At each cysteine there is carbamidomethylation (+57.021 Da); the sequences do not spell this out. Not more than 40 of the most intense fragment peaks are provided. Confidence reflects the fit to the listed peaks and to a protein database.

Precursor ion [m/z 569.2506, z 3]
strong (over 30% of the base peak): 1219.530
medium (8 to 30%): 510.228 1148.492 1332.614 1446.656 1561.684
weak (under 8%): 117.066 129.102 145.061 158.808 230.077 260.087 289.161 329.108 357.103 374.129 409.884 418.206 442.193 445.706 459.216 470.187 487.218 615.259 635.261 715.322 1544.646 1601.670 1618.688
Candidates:
1) SGDNLAEENSRDENR [0.99]
Modifications: none
Calculated monoisotopic mass: 1704.7299 Da
Precursor error: +0.0 ppm
Cleavages seen: 9 of 14
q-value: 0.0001
Source protein: Oxysterol-binding protein-related protein 3 (OSBPL3, Q9H4L5)
Species: Homo sapiens
Observed mass: 1704.730 Da
Labelled peaks: 117.066 [a2], 145.061 [b2], 230.077 [int(DN)], 260.087 [b3], 289.161 [y2], 357.103 [b4-NH3], 374.129 [b4], 418.206 [y3], 445.706 [y7++], 470.187 [b5-NH3], 487.218 [b5], 510.228 [y8++], 715.322 [y12-NH3++], 1148.492 [y9], 1219.530 [y10], 1332.614 [y11], 1446.656 [y12], 1544.646 [y13-NH3], 1561.684 [y13], 1601.670 [y14-NH3]

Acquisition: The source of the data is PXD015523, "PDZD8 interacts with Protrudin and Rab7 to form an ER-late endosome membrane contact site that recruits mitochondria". The sample derives from Homo sapiens. The study identifies interaction partners of the ER protein PDZD8 and of Protrudin (ZFYVE27) to characterise an ER–late endosome membrane contact site. Endogenous proteins were immunoprecipitated from crosslinked HCT116 cells with anti-PDZD8 or anti-Protrudin antibodies, or without antibody as control, in three biological replicates each, and analysed by label-free mass spectrometry. Recorded for this sample: strain: HCT116; material: cells; treatment: DSP crosslinking; extract: immunoprecipitation, on-bead tryptic digest. Peptides were generated by digestion with trypsin. Spectrometer: Q Exactive Plus. Fragment peaks have been charge-reduced to 1+ wherever their charge could be determined.